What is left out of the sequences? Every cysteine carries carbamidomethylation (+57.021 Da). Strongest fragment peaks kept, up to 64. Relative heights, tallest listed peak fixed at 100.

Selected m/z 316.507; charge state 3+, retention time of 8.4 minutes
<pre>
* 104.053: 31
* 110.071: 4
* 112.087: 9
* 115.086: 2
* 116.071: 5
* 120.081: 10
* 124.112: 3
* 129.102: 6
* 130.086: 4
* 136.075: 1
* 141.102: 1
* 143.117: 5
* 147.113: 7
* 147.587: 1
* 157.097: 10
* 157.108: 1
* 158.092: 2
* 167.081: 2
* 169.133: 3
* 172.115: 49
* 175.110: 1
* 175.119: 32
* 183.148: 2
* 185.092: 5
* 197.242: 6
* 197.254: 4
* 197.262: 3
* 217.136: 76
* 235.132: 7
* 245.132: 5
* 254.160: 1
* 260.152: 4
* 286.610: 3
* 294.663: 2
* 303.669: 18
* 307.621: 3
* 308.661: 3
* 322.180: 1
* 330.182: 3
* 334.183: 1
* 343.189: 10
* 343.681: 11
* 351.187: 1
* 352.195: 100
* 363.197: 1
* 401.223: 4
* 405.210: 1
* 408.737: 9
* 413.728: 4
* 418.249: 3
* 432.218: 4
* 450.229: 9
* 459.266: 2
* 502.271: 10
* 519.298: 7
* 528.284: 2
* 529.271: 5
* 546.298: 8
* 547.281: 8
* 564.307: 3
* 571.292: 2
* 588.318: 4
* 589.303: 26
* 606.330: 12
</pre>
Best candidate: MLPSTSRR
Probability correct: 0.99
Alternative assignments: none in contention
Modified residues: none
Formula: C38H70N14O12S
Intensity explained: 70%
Bond coverage: 6 of 7
From protein: 26S proteasome non-ATPase regulatory subunit 3 (PSMD3, O43242)
Residues: 100-107
Species: Homo sapiens
Neutral mass: 946.499 Da
Order not shown by the fragments: S6-R7
Assigned peaks:
| m/z | ion |
|---|---|
| 352.195 | y6²⁺ |
| 217.136 | a2 |
| 175.119 | y1 |
| 104.053 | M immonium |
| 589.303 | y5-NH3 |
| 303.669 | y5²⁺ |
| 606.330 | y5 |
| 343.681 | y6-NH3²⁺ |
| 343.189 | y6-H2O²⁺ |
| 502.271 | y4-NH3 |
| 157.097 | int PS-CO |
| 408.737 | y7²⁺ |
| 112.087 | R-NH3 immonium |
| 235.132 | y6³⁺ |
| 519.298 | y4 |
| 529.271 | int PSTSR |
| 185.092 | int PS |
| 245.132 | b2 |
| 401.223 | y3-NH3 |
| 588.318 | y5-H2O |
| 260.152 | y4²⁺ |
| 432.218 | int STSR |
| 418.249 | y3 |
| 294.663 | y5-H2O²⁺ |
| 158.092 | y1-NH3 |
| 167.081 | int PS-H2O |
| 157.108 | y1-H2O |

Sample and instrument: The biological material was derived from Homo sapiens. Sample conditions: strain: HEK293; material: cells; extract: total proteome; method: SILAC labelling; fraction: 04. For digestion, trypsin was used. Ion dissociation was performed by HCD.